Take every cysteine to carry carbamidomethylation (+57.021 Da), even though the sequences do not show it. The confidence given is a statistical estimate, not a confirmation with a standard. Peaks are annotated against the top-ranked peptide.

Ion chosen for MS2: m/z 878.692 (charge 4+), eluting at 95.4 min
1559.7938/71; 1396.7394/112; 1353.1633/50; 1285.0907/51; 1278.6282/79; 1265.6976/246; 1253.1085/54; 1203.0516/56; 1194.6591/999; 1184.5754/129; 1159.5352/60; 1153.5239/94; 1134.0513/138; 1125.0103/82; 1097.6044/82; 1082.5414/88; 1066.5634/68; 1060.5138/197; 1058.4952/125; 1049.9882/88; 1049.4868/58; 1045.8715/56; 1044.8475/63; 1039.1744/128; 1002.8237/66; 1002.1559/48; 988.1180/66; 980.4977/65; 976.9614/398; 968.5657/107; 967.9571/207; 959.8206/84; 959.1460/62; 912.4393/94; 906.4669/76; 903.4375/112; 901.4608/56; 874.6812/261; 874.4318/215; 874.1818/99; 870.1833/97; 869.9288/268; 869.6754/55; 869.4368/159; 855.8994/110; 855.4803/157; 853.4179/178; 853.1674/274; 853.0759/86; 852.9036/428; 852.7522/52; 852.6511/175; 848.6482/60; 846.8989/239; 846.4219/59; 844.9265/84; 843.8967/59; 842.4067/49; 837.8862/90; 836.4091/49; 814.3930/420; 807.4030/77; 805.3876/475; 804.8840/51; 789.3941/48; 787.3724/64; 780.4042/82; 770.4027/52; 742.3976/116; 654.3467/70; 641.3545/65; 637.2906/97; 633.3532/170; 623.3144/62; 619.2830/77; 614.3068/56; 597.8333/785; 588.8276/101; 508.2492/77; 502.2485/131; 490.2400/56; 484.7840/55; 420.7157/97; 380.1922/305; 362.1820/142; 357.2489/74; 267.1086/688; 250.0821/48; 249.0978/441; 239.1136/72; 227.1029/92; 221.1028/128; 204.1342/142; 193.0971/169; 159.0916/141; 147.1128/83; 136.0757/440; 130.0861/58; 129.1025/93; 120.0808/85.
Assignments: 120.0808 is imm. F, 129.1025 is y1-18, 130.0861 is y1-17, 136.0757 is imm. Y, 147.1128 is y1, 204.1342 is y2, 227.1029 is internal PE, 239.1136 is a2, 249.0978 is b2-18, 267.1086 is b2, 362.1820 is b3-18, 380.1922 is b3, 484.7840 is y9^2+, 490.2400 is b4-18, 508.2492 is b4, 588.8276 is y11-18^2+, 597.8333 is y11^2+, 614.3068 is b11-18^2+, 619.2830 is b5-18, 623.3144 is b11^2+, 633.3532 is y12^2+, 637.2906 is b5, 641.3545 is y6, 742.3976 is y7, 780.4042 is y14^2+, 789.3941 is b7-18, 807.4030 is b7, 836.4091 is y15-17^2+, 844.9265 is y15^2+, 846.4219 is y30^4+, 846.8989 is b15-18^2+, 855.4803 is y8, 855.8994 is b15^2+, 874.1818 is precursor-18^4+, 874.4318 is precursor-17^4+, 874.6812 is precursor-17^4+ isotope, 901.4608 is y16^2+, 903.4375 is b16-18^2+, 906.4669 is b8, 912.4393 is b16^2+, 959.1460 is y26^3+, 967.9571 is b17-18^2+, 968.5657 is y9, 976.9614 is b17^2+, 980.4977 is y18^2+, 1002.1559 is y27^3+, 1044.8475 is y28^3+, 1049.4868 is b18-18^2+, 1049.9882 is b18-17^2+, 1058.4952 is b18^2+, 1060.5138 is y19^2+, 1082.5414 is y29^3+, 1097.6044 is y10, 1134.0513 is y20^2+, 1159.5352 is b20^2+, 1184.5754 is y21^2+, 1194.6591 is y11, 1253.1085 is y22^2+, 1265.6976 is y12, 1353.1633 is y24^2+, 1396.7394 is y13, 1559.7938 is y14
Plausible peptides:
1. EHIQEGIVTHTFCGTIEYMAPEILTRSGHGK (0.90)
Mods: only the fixed ones
Molecular formula: C153H239N43O48S2
Monoisotopic mass: 3510.7024 Da
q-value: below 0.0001
Protein: Ribosomal protein S6 kinase (LOC113504422, A0A7E5WP50)
Residues the ladder does not order: G6-I7, G14-T15, R26-H29

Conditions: The biological source of the sample is Trichoplusia ni. The sample: strain: High Five cells; material: purified recombinant human UBR4/KCMF1/CALM1 complex with copurified insect proteins; extract: HisTrap affinity and size-exclusion purification. Digested with trypsin. MS instrument: Orbitrap Exploris 480 | fragmentation: HCD.